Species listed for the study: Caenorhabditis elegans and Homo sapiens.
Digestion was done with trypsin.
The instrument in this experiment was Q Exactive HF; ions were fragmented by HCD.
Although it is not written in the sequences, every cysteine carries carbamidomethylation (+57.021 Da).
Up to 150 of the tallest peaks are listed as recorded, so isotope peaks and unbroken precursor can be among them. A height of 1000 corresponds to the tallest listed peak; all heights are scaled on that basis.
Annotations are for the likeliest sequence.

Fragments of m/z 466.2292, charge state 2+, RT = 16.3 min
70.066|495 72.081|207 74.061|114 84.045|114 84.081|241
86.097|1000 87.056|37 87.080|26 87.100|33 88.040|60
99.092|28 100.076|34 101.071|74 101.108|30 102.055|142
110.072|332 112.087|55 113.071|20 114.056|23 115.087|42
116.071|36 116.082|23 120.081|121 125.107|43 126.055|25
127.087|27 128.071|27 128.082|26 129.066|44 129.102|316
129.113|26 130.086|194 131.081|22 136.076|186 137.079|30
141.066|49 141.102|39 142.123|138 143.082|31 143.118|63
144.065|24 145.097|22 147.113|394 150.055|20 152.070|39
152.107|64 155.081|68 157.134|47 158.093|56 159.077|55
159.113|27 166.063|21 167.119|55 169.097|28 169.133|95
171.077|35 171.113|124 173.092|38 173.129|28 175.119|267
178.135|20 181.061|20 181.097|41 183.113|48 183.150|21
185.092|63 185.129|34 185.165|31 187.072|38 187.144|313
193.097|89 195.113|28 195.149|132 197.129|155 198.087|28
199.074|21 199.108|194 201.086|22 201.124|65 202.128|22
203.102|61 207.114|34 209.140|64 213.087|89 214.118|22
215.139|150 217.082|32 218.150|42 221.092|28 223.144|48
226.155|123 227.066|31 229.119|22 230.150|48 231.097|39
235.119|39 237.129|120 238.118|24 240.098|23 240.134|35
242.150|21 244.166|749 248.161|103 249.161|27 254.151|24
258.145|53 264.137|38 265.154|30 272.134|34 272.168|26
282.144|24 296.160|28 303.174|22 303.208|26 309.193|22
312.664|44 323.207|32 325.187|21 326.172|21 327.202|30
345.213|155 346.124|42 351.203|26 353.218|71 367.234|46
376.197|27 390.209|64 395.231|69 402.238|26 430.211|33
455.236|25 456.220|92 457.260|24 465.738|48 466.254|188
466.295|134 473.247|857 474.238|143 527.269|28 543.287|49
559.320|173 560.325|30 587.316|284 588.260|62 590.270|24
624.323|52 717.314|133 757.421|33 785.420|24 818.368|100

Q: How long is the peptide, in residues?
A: Residues: 8.

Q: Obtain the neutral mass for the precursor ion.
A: The value is 930.444 Da, the product of (m/z − 1.00728) and 2.

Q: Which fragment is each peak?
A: 86.097 (L/I immonium); 473.247 (y4); 70.066 (P immonium); 187.144 (a2); 175.119 (y1); 197.129 (b2-H2O); 215.139 (b2); 102.055 (E immonium); 717.314 (y6); 237.129 (y4++); 74.061 (T immonium); 84.045 (E-H2O immonium); 818.368 (y7); 456.220 (y4-NH3); 88.040 (D immonium); 158.093 (y1-NH3); 112.087 (R-NH3 immonium); 346.124 (int(TED)); 87.056 (N immonium); 272.134 (y2-NH3); 87.100 (L/I immonium 13C); 376.197 (y3); 129.113 (R immonium); 455.236 (y4-H2O); 326.172 (b3-H2O)

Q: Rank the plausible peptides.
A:
1) LTEDPSNR, 0.85